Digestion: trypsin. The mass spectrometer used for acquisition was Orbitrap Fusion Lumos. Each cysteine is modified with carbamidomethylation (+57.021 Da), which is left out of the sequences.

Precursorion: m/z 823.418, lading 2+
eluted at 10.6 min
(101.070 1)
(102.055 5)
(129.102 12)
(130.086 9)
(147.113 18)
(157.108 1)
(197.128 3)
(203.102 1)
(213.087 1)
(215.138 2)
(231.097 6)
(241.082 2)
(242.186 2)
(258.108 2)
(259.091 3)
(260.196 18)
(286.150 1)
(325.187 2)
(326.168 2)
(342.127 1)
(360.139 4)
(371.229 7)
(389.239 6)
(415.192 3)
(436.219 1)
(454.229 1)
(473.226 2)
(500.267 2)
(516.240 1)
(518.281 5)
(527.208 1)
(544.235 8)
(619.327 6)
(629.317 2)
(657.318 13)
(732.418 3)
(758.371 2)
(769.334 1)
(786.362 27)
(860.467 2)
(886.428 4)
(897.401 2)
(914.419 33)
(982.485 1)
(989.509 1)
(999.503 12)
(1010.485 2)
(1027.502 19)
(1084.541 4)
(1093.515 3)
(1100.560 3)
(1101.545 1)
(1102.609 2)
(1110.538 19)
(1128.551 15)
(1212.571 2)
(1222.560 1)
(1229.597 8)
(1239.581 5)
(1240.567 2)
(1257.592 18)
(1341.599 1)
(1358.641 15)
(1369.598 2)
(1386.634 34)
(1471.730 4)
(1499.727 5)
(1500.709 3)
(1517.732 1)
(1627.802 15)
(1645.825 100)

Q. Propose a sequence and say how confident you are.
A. REEEIEQLTEELK
Assignment confidence: 99%

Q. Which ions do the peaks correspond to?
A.
precursor 1645.825
b11 1386.634
b7 914.419
b6 786.362
b8 1027.502
b9-H2O 1110.538
y1 147.113
b10 1257.592
y2 260.196
b9 1128.551
a11 1358.641
b5 657.318
y1-H2O 129.102
a8 999.503
y1-NH3 130.086
a10 1229.597
b4 544.235
y3-H2O 371.229
y3 389.239
y5 619.327
TE internal 231.097
immonium E 102.055
b10-H2O 1239.581
b12 1499.727
y4 518.281
a12 1471.730
TEE internal 360.139
a7 886.428
y6 732.418
EE internal 259.091
a9 1100.560
b3 415.192
LT-H2O internal 197.128
b11-NH3 1369.598
y2-H2O 242.186
b7-NH3 897.401
LT internal 215.138
a6 758.371
EE-H2O internal 241.082
LTEE internal 473.226
y7 860.467
y4-H2O 500.267
b8-NH3 1010.485
EQ internal 258.108
b10-NH3 1240.567
y8 989.509
TE-H2O internal 213.087
immonium Q 101.070
TE-CO internal 203.102
b6-NH3 769.334
b4-NH3 527.208
b2 286.150
a4 516.240
TEE-H2O internal 342.127

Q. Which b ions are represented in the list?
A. b2, b3, b4, b5, b6, b7, b8, b9, b10, b11 and b12.

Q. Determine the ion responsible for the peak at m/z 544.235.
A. m/z 544.235: b4, the first 4 residues (REEE), charge 1+.

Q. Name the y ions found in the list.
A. y1, y2, y3, y4, y5, y6, y7 and y8.